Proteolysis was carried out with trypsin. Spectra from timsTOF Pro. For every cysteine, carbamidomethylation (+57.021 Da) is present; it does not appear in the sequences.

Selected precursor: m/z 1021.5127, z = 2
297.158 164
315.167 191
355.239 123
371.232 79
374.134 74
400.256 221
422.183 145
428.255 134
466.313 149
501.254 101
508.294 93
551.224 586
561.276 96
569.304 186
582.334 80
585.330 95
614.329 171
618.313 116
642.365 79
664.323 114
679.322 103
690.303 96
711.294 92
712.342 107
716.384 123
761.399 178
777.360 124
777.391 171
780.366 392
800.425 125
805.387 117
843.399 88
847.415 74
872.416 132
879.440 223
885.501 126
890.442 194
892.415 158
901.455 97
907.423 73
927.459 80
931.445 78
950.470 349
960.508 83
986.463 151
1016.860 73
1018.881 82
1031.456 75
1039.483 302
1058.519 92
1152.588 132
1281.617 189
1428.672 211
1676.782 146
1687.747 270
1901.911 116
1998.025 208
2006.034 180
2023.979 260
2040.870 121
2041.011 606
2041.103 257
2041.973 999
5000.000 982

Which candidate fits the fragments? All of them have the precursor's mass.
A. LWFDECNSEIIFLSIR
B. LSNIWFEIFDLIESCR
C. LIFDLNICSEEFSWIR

B fits best. The b and y ion matches total 0 for A, 13 for B and 2 for C.

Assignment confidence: very strong
Fragment matches:
m/z 297.158: b3-H2O+
m/z 315.167: b3+
m/z 400.256: a4+
m/z 422.183: y3+
m/z 428.255: b4+
m/z 551.224: y4+
m/z 614.329: b5+
m/z 761.399: b6+
m/z 777.391: y6+
m/z 890.442: b7+
m/z 892.415: y7+
m/z 1039.483: y8+
m/z 1152.588: y9+
m/z 1281.617: y10+
m/z 1428.672: y11+